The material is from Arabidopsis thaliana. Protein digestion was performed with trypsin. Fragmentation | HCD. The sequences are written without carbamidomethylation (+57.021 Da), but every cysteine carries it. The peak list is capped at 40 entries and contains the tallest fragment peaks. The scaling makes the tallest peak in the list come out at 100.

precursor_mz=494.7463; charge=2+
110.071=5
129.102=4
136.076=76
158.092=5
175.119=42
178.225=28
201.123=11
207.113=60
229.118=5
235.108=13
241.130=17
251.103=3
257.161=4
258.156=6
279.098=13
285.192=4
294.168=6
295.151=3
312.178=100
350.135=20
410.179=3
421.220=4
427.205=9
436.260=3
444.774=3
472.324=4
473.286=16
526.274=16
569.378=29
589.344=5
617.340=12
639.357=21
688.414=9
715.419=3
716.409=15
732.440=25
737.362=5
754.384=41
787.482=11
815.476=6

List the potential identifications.
AYDLVDHR (confidence 99%)

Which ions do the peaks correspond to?
110.07 -> immonium H, 136.08 -> immonium Y, 158.09 -> y(1)-17, 175.12 -> y(1), 201.12 -> internal DL-28, 207.11 -> a(2), 229.12 -> internal DL, 235.11 -> b(2), 251.10 -> internal YD-28, 279.10 -> internal YD, 294.17 -> y(2)-18, 295.15 -> y(2)-17, 312.18 -> y(2), 350.14 -> b(3), 410.18 -> y(3)-17, 427.21 -> y(3), 526.27 -> y(4), 639.36 -> y(5), 737.36 -> y(6)-17, 754.38 -> y(6)
Probably co-isolated: TRYPVVVR, 2+, precursor 495.30. Ions: 258.16 -> b(2), 421.22 -> b(3), 472.32 -> y(4), 569.38 -> y(5), 617.34 -> b(5), 716.41 -> b(6), 732.44 -> y(6), 815.48 -> b(7)